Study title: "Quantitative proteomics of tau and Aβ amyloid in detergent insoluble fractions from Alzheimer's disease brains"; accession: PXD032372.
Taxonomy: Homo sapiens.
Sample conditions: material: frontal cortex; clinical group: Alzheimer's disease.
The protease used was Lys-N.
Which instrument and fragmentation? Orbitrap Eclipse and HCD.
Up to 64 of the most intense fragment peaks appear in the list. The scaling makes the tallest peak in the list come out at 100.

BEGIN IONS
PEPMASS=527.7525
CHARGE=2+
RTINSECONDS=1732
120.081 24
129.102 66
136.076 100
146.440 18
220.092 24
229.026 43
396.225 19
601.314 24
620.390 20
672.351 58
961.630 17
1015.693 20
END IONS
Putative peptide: KC[+57.0215]GVGVAYNS, 0.90
Elemental formula: C44H71N13O15S
Share of listed intensity explained: 48%
Bonds covered: 3 of 9
Source protein: Neuroendocrine convertase 1 (PCSK1, P29120)
Taxon: Homo sapiens
Observed mass: 1053.490 Da
Residues the ladder does not order: K1-V6, N9-S10
Ion assignments:
136.08 immonium Y
220.09 y2
601.31 b6
672.35 b7